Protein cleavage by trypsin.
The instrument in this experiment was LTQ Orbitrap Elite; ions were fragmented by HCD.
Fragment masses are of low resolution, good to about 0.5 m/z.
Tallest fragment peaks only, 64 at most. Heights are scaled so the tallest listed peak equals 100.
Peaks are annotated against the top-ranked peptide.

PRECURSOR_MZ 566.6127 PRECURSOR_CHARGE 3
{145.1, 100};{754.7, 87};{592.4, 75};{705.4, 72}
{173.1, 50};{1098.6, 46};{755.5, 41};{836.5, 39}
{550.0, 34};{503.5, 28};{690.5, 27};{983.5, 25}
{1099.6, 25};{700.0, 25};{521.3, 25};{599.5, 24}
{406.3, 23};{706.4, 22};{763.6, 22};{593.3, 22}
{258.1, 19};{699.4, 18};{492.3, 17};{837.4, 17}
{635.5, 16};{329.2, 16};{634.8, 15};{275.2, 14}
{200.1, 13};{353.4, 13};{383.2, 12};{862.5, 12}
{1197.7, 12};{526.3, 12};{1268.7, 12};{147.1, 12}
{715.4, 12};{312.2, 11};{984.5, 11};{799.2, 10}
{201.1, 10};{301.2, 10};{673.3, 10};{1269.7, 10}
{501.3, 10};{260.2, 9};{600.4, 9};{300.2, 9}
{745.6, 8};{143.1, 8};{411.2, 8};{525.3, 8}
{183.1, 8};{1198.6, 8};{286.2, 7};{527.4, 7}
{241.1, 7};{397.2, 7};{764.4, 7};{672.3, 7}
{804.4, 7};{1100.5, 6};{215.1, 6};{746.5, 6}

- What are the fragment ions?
  a2 = 145.1 | y1 = 147.1 | b2 = 173.1 | y2 = 275.2 | b3 = 301.2 | y6++ = 353.4 | y3 = 406.3 | y8++ = 492.3 | b5 = 501.3 | y4 = 521.3 | y9++ = 550.0 | y5 = 592.4 | y5 isotope = 593.3 | y10++ = 599.5 | y11++ = 634.8 | y12-H2O++ = 690.5 | y12++ = 699.4 | y6 = 705.4 | y6 isotope = 706.4 | b7 = 715.4 | y13++ = 763.6 | y14++ = 799.2 | y7 = 836.5 | y7 isotope = 837.4 | b8 = 862.5 | y8 = 983.5 | y8 isotope = 984.5 | y9 = 1098.6 | y9 isotope = 1099.6 | y10 = 1197.7 | y10 isotope = 1198.6 | y11 = 1268.7 | y11 isotope = 1269.7

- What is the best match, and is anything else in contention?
  TAQEAVDFMIADMKK
Conf.: very strong
Other possibilities: nothing close

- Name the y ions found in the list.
  y1, y2, y3, y4, y5, y6, y7, y8, y9, y10, y11, y12, y13 and y14.